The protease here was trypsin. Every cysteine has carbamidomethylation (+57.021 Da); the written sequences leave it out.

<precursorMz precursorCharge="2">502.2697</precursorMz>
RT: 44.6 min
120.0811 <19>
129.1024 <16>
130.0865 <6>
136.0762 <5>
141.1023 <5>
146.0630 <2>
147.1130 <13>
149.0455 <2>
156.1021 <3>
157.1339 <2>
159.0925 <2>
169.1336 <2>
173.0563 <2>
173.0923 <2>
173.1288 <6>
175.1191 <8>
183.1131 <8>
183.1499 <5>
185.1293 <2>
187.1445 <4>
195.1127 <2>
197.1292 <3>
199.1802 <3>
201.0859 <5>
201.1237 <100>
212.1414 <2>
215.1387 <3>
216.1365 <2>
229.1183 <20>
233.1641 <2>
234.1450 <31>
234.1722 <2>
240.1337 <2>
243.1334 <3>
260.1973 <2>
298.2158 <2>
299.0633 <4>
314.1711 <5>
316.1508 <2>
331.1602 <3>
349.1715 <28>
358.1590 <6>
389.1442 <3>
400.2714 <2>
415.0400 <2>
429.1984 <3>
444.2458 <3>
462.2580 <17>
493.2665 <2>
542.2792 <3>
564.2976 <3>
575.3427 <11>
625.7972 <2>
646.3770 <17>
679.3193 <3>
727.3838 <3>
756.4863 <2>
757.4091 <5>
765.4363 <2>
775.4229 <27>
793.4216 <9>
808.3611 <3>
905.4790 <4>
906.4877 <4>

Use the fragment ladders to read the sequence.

Converting the precursor at m/z 502.2697 (2+) to neutral mass gives 1002.525 Da.

We read the y series from the C-terminus, starting from water plus a proton (19.018):
y1 147.1130: +128.0952 = K
y2 234.1450: +87.0320 = S
y3 349.1715: +115.0265 = a gap consistent with D
y4 462.2580: +113.0865 = L/I
y5 575.3427: +113.0847 = L/I
y6 646.3770: +71.0343 = A
y7 775.4229: +129.0459 = E
Gap from the last y ion to MH+: 228.11 = a gap consistent with D + L/I, or E + V, or M + P

Series: b; read from: N-terminus; start: a proton (1.007):
b2 229.1183: +228.1110 = a gap consistent with D + L/I, or E + V, or M + P
b3 358.1590: +129.0407 = E
b4 429.1984: +71.0394 = A
b5 542.2792: +113.0808 = L/I

Combined: [228.1110]EALL[115.0265]SK. These steps give only the mass of each gap. L = Leu or Ile.

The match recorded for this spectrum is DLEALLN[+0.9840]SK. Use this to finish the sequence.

DL weighs 228.111, for the gap of 228.1110.
N[+0.9840] weighs 115.027, for the gap of 115.0265.
Total: 1002.523 Da calculated, 1002.525 Da from the precursor.

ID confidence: 0.99
Peak assignments:
a2	201.1237
y2	234.1450
y3	349.1715
y7	775.4229
b2	229.1183
y6	646.3770
y4	462.2580
y1-H2O	129.1024
y1	147.1130
y5	575.3427
y1-NH3	130.0865
b3	358.1590
y7-H2O	757.4091
int(LEA)	314.1711
int(EA)	201.0859
int(LE-CO)	215.1387
y4-H2O	444.2458
b4	429.1984
y3-H2O	331.1602
b5	542.2792
int(LE)	243.1334
p-H2O²⁺	493.2665
int(AL)	185.1293
int(EA-CO)	173.0923
int(LN[+0.9840]S)	316.1508
y2-H2O	216.1365
int(AL-CO)	157.1339